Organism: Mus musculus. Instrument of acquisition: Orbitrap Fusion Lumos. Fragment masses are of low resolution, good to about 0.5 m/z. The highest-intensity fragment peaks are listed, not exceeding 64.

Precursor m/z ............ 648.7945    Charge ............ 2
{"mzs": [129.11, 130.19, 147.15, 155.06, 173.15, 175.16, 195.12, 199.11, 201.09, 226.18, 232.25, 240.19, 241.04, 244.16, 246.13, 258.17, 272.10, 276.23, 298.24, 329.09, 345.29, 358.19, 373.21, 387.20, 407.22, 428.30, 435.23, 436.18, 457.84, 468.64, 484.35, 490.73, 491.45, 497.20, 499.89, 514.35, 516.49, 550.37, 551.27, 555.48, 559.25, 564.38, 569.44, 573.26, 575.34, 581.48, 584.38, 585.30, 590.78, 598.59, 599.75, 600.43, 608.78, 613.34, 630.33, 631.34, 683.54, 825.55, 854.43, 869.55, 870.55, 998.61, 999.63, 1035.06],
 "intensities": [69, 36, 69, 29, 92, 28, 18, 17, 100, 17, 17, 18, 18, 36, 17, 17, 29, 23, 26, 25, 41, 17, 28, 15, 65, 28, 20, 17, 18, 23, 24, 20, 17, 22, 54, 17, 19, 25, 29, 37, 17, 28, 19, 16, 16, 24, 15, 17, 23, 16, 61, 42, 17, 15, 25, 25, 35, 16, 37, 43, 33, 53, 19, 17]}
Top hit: EAKGS(ph)PLEETR (90%); alternatively EAKGSPLEET(ph)R (10%)
Too few site-determining ions to place the modification firmly.
Bond coverage: 5 of 10; Protein's organism: Mus musculus; Order not shown by the fragments: G4-E9
Labelled peaks for the leading candidate:
y1: 175.16
y2: 276.23
y10(2+): 584.38
b2: 201.09
b3: 329.09
y2-H2O: 258.17
y3-H2O: 387.20
y5-NH3: 630.33
y7-H3PO4(2+): 407.22
y9-H3PO4: 998.61
y9-H3PO4(2+): 499.89
a2: 173.15
a4: 358.19
prec-H3PO4(2+): 599.75
y9-H3PO4 13C: 999.63